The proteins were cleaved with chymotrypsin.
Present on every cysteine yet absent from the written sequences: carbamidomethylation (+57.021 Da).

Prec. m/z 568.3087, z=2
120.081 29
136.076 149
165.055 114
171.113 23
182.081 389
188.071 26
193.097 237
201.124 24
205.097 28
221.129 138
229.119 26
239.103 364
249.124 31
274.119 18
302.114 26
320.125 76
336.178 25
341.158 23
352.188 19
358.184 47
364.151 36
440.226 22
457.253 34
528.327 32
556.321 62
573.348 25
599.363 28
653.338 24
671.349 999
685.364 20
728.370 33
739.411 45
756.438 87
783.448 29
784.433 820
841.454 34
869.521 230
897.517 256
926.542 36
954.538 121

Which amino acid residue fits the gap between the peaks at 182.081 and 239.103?
The gap is 57.022, which matches glycine (G), residue mass 57.021.

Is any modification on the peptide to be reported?
None to report.

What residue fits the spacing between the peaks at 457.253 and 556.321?
The residue matching the gap of 99.068 is valine (V), residue mass 99.068.

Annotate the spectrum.
182.081 (y_1+) | 239.103 (y_2+) | 352.188 (y_3+) | 358.184 (b_3+) | 457.253 (b_4+) | 556.321 (b_5+) | 671.349 (b_6+) | 336.178 (b_6++) | 784.433 (b_7+) | 897.517 (b_8+) | 954.538 (b_9+) | 341.158 (b_3-NH3+) | 440.226 (b_4-NH3+) | 653.338 (b_6-H2O+) | 528.327 (a_5+) | 756.438 (a_7+) | 869.521 (a_8+) | 926.542 (a_9+) | 171.113 (int(IG)) | 201.124 (int(DL-CO)) | 229.119 (int(DL)) | 136.076 (Imm-Y)

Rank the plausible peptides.
#1 SNRVVDLIGY | near certain, 99%

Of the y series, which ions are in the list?
y1, y2 and y3.

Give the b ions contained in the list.
b3, b4, b5, b6, b7, b8 and b9.

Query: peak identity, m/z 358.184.
m/z 358.184 is b_3+: the first 3 residues (SNR), charge 1+.

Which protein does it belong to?
Glyceraldehyde-3-phosphate dehydrogenase 4 (gpd-4, P17331), residues 327 to 336; the same sequence is also encoded elsewhere (other genes: 1).